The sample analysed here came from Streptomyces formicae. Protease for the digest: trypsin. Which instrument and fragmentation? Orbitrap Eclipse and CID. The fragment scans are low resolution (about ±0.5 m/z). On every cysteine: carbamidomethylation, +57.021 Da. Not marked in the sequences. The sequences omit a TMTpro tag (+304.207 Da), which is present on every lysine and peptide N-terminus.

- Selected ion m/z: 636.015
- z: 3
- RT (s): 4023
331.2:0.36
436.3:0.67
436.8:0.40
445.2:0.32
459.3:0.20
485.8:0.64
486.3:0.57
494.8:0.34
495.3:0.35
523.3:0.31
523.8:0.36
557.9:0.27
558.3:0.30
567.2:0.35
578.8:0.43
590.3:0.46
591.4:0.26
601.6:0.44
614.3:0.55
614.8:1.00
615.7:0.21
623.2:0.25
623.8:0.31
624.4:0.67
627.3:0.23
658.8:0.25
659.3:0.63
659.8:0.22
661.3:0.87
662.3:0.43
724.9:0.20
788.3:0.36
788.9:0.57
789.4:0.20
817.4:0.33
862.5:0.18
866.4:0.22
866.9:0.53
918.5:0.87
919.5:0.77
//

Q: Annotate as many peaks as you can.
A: {"331.2": "y3", "459.3": "y4", "590.3": "y5", "661.3": "y6", "918.5": "y9", "445.2": "b6 2+", "494.8": "b7 2+", "523.3": "b8 2+", "567.2": "b9 2+", "623.8": "b10 2+", "659.3": "b11 2+", "788.9": "b13 2+", "817.4": "b14 2+", "866.9": "b15 2+", "557.9": "b9-H2O 2+", "662.3": "y6 13C"}

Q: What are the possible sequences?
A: HAAFGTVGSIAMQGVR - 99%

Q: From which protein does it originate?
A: Myo-inositol 2-dehydrogenase (KY5_0161c, A0A291Q0G0), residues 149 to 164.

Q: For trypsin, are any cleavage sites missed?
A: It has none.